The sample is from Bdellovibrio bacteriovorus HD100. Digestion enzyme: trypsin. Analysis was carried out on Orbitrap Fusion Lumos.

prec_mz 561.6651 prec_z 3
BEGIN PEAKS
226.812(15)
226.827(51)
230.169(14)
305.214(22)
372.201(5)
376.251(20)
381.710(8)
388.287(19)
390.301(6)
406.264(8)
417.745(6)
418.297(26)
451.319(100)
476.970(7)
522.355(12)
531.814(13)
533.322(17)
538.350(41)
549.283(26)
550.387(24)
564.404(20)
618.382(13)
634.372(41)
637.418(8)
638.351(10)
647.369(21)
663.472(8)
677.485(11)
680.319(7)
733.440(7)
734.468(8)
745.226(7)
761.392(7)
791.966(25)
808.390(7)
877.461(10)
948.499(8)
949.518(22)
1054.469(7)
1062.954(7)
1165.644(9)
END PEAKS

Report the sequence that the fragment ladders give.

Precursor record: m/z 561.6651 | charge 3+ | neutral mass 1681.973 Da.

The y series goes from the C-terminus, and its starting value is water plus a proton (19.018):
y1 451.319: +432.301 = K(+304.21)
y2 538.350: +87.031 = S
y3 637.418: +99.068 = V
y4 734.468: +97.050 = P
From the last y ion to the intact peptide (MH+): 948.51 = residues left unassigned

b series, read from the N-terminus, starting from a proton (1.007):
b1 406.264: +405.257 = T with the terminal +304.21
b3 634.372: +228.108 = a mass that would fit D + L/I, or E + V, or M + P
b4 733.440: +99.068 = V
b6 949.518: +216.078 = a mass that would fit C + L/I, or D + T, or E + S

Putting the steps together: [+304.2071]-T<228.108>V<216.078>PVSK[+304.2071]. This is not a full sequence.

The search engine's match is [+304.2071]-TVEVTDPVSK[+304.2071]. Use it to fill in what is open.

- VE: calculated 228.111, observed 228.108
- TD: calculated 216.075, observed 216.078
The peptide's calculated mass is 1681.975 Da.

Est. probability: 0.99
Identified fragments: whole tag (305.214) | b1 (406.264) | y1 (451.319) | y2 (538.350) | b3 (634.372) | y3 (637.418) | b4 (733.440) | y4 (734.468) | b6 (949.518)